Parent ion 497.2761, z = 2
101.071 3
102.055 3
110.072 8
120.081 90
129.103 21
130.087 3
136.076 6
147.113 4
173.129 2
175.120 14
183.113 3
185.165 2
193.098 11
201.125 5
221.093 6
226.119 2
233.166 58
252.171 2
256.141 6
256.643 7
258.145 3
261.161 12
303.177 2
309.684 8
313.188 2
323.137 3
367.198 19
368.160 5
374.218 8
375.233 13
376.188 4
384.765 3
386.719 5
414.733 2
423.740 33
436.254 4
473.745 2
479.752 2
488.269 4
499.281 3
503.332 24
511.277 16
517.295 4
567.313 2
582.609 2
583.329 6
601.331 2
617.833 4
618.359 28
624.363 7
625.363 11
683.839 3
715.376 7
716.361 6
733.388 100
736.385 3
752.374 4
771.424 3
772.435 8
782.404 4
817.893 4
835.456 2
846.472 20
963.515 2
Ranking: {"FLDDKSLR": "secure, 99%"}
Modifications: none
Chemical formula: C44H72N12O14
Monoisotopic mass: 992.5291 Da
Mass error: +8.6 ppm
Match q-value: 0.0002
Source protein: Diadenylate cyclase (dacA, A0A8S0W742)
Protein positions: 241-248
Measured neutral mass: 992.538 Da
Order taken from the database: S6-L7
Peak identities: {"y(1)": 175.120, "y(3)": 375.233, "y(4)": 503.332, "y(4)(2+)": 252.171, "y(5)": 618.359, "y(5)(2+)": 309.684, "y(6)": 733.388, "y(6)(2+)": 367.198, "y(7)": 846.472, "y(7)(2+)": 423.740, "b(2)": 261.161, "b(3)": 376.188, "y(5)-17": 601.331, "y(6)-18": 715.376, "y(6)-17": 716.361, "y(7)-18(2+)": 414.733, "a(2)": 233.166, "precursor-18(2+)": 488.269, "int(SL-28)": 173.129, "int(SL-18)": 183.113, "int(SL)": 201.125, "imm F": 120.081}
Likely also present: GYFLHAGAR/2 at m/z 496.26, with b(2) 221.093, y(3) 303.177, b(3) 368.160, y(4) 374.218, y(5) 511.277, y(6) 624.363

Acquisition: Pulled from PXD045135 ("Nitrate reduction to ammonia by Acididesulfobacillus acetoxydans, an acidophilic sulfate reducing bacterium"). Source organism: Acididesulfobacillus acetoxydans. Sample details: strain: DSM 29876; material: cells; medium: anoxic basal medium with glycerol and yeast extract; time: mid-exponential phase; treatment: nitrate as electron acceptor (20 mM nitrate). The proteins were cleaved with trypsin. The fragmentation method was HCD, and the measurements were made on Orbitrap Exploris 480.